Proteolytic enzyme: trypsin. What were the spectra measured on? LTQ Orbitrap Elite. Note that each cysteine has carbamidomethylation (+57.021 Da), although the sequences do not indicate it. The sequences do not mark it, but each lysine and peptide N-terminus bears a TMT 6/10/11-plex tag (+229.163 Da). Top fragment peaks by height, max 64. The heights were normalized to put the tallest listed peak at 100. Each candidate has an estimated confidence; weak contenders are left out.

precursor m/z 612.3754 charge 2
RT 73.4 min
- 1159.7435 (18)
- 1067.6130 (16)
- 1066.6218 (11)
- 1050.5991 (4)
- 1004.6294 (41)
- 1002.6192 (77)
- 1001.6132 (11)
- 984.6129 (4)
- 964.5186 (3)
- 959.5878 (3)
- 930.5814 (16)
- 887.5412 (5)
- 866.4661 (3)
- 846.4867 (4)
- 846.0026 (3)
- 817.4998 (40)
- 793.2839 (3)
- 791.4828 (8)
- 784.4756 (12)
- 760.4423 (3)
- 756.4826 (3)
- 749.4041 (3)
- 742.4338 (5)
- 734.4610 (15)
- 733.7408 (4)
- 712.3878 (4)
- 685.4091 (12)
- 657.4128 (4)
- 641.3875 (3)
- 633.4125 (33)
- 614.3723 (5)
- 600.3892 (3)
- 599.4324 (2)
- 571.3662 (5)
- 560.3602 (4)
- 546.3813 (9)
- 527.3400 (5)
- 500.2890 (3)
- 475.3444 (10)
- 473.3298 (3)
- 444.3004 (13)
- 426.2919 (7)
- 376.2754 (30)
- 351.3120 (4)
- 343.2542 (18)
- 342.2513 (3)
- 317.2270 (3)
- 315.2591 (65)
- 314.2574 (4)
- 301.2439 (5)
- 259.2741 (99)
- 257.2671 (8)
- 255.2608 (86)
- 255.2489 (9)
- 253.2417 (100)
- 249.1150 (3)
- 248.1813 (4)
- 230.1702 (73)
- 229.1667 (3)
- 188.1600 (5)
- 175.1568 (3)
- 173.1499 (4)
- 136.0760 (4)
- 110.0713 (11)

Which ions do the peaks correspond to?
376.2754 y1 +K; 475.3444 y2 +V; 546.3813 y3 +A; 633.4125 y4 +S; 734.4610 y5 +T; 343.2542 b1 +I; 749.4041 b5; 817.4998 y6-CH4SO; 426.2919 b2-CH4SO; 527.3400 b3-CH4SO; 614.3723 b4-CH4SO; 685.4091 b5-CH4SO; 784.4756 b6-CH4SO; 315.2591 a1; 230.1702 whole tag

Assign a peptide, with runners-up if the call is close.
IM[Oxidation]TSAVK
Certainty: secure, 99%
Runners-up: none found

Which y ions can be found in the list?
y1, y2, y3, y4 and y5.

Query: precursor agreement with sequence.
Expected m/z 612.3753; deviation +0.1 ppm.

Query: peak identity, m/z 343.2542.
Ion: b1. m/z: 343.2542. Corresponds to the first residue (I), charge 1+.